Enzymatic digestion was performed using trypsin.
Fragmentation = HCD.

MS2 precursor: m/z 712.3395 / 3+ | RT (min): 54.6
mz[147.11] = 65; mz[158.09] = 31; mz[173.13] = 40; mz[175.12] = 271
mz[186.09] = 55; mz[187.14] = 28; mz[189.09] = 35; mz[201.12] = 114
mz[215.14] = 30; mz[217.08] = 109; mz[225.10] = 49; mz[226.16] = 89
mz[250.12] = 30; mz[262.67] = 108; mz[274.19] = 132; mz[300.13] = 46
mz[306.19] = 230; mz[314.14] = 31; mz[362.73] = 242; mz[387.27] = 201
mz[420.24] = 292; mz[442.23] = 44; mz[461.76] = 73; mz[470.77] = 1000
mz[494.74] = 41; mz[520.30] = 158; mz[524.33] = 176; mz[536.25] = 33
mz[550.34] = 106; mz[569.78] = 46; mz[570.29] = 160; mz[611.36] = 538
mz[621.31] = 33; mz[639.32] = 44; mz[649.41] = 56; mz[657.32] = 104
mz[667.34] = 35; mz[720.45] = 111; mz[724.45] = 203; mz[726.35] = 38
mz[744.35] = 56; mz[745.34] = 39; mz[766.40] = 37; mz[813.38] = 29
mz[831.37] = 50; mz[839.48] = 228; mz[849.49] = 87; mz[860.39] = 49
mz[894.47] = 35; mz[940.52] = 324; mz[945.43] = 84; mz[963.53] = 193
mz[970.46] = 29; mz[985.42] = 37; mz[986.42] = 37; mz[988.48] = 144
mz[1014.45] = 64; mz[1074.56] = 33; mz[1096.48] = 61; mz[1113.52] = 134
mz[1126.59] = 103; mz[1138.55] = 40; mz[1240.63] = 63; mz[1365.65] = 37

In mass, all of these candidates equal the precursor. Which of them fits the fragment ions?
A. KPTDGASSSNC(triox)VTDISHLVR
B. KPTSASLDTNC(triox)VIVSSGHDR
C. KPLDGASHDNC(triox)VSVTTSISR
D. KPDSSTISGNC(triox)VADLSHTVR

Answer A: KPTDGASSSNC(triox)VTDISHLVR. The number of matched b and y ions is 20 for A, 2 for B, 2 for C and 3 for D.

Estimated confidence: 0.90
Fragment annotation: y1 175.12, y2 274.19, y3 387.27, y4 524.33, y4²⁺ 262.67, y5 611.36, y5²⁺ 306.19, y6 724.45, y6²⁺ 362.73, y7 839.48, y7²⁺ 420.24, y8 940.52, y8²⁺ 470.77, y9²⁺ 520.30, b2 226.16, b4 442.23, b6 570.29, b7 657.32, b8 744.35, b10 945.43, y1-NH3 158.09, y8-H2O²⁺ 461.76, b7-H2O 639.32, b8-H2O 726.35, b9-H2O 813.38, VT-CO internal 173.13, TD-CO internal 189.09, VT internal 201.12, TD internal 217.08, SH internal 225.10, PTD internal 314.14